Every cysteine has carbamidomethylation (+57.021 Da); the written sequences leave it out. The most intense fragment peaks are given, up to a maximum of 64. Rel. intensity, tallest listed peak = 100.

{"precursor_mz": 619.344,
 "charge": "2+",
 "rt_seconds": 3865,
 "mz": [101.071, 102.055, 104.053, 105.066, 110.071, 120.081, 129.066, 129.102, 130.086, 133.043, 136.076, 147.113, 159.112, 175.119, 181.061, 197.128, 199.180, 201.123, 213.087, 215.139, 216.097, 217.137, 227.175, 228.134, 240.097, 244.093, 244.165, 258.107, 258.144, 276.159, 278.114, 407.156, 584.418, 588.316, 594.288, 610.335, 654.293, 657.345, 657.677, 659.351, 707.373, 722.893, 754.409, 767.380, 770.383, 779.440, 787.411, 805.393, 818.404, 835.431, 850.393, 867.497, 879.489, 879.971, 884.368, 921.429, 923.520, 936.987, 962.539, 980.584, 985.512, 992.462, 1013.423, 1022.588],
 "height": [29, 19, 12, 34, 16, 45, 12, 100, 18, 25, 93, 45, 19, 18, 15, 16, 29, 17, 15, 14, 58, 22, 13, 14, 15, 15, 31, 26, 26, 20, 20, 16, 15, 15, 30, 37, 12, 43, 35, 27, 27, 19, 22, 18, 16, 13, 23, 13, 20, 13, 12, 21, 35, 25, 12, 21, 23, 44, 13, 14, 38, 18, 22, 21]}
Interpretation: EQILHLLDEK (secure, 99%)
Molecular formula: C55H92N14O18 | Calculated monoisotopic mass: 1236.6714 Da | Bond coverage: 5 of 9
Annotated peaks: 101.071 is Q immonium; 102.055 is a1; 110.071 is H immonium; 129.102 is y1-H2O; 130.086 is y1-NH3; 147.113 is y1; 240.097 is b2-H2O; 258.107 is b2; 258.144 is y2-H2O; 276.159 is y2; 610.335 is precursor-H2O²⁺; 754.409 is y6; 867.497 is y7; 962.539 is b8; 980.584 is y8

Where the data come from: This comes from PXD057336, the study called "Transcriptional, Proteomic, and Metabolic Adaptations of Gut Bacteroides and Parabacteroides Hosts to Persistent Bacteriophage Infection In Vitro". The peptides result from digestion with trypsin. Acquired on Orbitrap Exploris 480 with HCD.